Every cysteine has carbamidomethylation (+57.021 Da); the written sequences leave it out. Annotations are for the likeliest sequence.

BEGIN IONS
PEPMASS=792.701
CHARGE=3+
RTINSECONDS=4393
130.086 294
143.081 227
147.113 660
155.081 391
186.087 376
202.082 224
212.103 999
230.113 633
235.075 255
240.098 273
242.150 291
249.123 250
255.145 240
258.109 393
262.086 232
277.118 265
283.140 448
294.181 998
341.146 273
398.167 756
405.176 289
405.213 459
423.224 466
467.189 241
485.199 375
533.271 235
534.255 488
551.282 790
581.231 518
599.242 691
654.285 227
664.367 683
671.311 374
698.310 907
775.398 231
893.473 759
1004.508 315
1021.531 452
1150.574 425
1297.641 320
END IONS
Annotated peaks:
  147.113 y1 +K
  294.181 y2 +F
  423.224 y3 +E
  551.282 y4 +Q
  664.367 y5 +I
  893.473 y7 +TQ
  1021.531 y8 +Q
  1150.574 y9 +E
  1297.641 y10 +F
  130.086 y1-NH3
  405.213 y3-H2O
  533.271 y4-H2O
  534.255 y4-NH3
  775.398 y6-NH3
  1004.508 y8-NH3
  186.087 int(AN)
  202.082 int(NS)
  212.103 int(QT-H2O)
  230.113 int(QT)
  240.098 int(EQ-H2O)
  242.150 int(QI)
  249.123 int(FE-CO)
  258.109 int(EQ)
  277.118 int(FE)
  405.176 int(FEQ)
Best match: [+43.0058]-AGGANSNVFSMFEQTQIQEFK
Confidence: probable, 90%
Modified residues: carbamylation on the N-terminus | Calculated mass: 2375.0852 Da | Matched intensity: 65% | Source protein: Myosin regulatory light chain 2, ventricular/cardiac muscle isoform (MYL2, P10916) | Position in protein: 10-30

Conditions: Sample organism: Homo sapiens. Recorded for this sample: clinical group: histologically normal; time: fetal; material: heart; extract: SDS-PAGE gel protein fractionation; method: gel fractionation, LTQ Orbitrap Velos; fraction: 22. Cleaved with trypsin. The fragmentation method was HCD.